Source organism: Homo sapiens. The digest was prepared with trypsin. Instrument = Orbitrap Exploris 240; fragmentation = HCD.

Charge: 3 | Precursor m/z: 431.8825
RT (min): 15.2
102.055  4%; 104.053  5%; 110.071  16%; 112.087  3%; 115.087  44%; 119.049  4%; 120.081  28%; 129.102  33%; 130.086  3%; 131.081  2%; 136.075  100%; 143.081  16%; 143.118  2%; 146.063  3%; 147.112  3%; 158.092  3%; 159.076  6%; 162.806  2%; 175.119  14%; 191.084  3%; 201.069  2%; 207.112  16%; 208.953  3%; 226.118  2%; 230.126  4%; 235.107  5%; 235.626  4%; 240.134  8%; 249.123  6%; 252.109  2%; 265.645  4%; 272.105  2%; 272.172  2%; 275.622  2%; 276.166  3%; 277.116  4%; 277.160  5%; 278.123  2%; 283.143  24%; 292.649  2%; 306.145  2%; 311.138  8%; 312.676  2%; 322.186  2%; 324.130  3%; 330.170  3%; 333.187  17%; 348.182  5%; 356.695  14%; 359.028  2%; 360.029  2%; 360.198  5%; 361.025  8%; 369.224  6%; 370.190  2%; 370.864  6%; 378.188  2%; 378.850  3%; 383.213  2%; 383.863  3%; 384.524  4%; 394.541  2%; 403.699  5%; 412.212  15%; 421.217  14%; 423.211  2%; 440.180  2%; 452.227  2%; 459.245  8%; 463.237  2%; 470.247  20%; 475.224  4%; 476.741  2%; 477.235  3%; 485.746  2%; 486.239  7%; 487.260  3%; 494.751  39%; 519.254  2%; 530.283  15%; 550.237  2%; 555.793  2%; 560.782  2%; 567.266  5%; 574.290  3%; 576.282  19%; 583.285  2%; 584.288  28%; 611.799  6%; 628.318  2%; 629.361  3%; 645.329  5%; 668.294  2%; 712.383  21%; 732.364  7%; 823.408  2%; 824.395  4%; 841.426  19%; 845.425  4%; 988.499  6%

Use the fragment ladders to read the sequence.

The uncharged mass of the precursor at m/z 431.8825 (3+) is 1292.626 Da.

Take water plus a proton (19.018) as the start and read the y series from the C-terminus:
y1 175.119: +156.101 = R
y2 276.166: +101.047 = T
y3 333.187: +57.021 = G
y4 470.247: +137.060 = H
y5 584.288: +114.041 = N
y6 712.383: +128.095 = K
y7 841.426: +129.043 = E
y8 988.499: +147.073 = F
Interval from the last y ion to the full peptide (MH+): 305.13 = a gap that this step does not resolve

b series, N-terminal end first, starting from the mass of a proton (1.007):
b2 143.081: +142.074 = perhaps A + A
b3 306.145: +163.064 = Y
b(n) 824.395: +518.250 = a gap that this step does not resolve

Sequence with mass gaps: [142.074]YFEKNHGTR.

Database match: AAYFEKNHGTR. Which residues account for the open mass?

The gap of 142.074 is AA, calculated 142.074.
Peptide mass: 1292.626 Da (calculated).

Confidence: secure
Peak identities: 136.075 = Y immonium, 115.087 = a2, 494.751 = y8 2+, 584.288 = y5, 120.081 = F immonium, 283.143 = internal-YF-CO, 712.383 = y6, 470.247 = y4, 841.426 = y7, 576.282 = y9 2+, 333.187 = y3, 207.112 = internal-AY-CO, 143.081 = b2, 110.071 = H immonium, 412.212 = y7-H2O 2+, 356.695 = y6 2+, 175.119 = y1, 421.217 = y7 2+, 311.138 = internal-YF, 486.239 = y8-NH3 2+, 611.799 = y10 2+, 159.076 = internal-GT, 988.499 = y8, 249.123 = internal-FE-CO, 235.107 = internal-AY, 348.182 = y6-NH3 2+, 567.266 = y5-NH3, 403.699 = b7-H2O 2+, 102.055 = E immonium, 277.116 = internal-FE, 824.395 = b7, 384.524 = y9 3+, 235.626 = y4 2+, 276.166 = y2, 158.092 = y1-NH3, 330.170 = y8 3+, 112.087 = R-NH3 immonium, 519.254 = internal-FEKN, 485.746 = y8-H2O 2+, 823.408 = y7-H2O, 306.145 = b3, 131.081 = internal-GT-CO, 252.109 = internal-NH, 292.649 = y5 2+, 440.180 = internal-YFE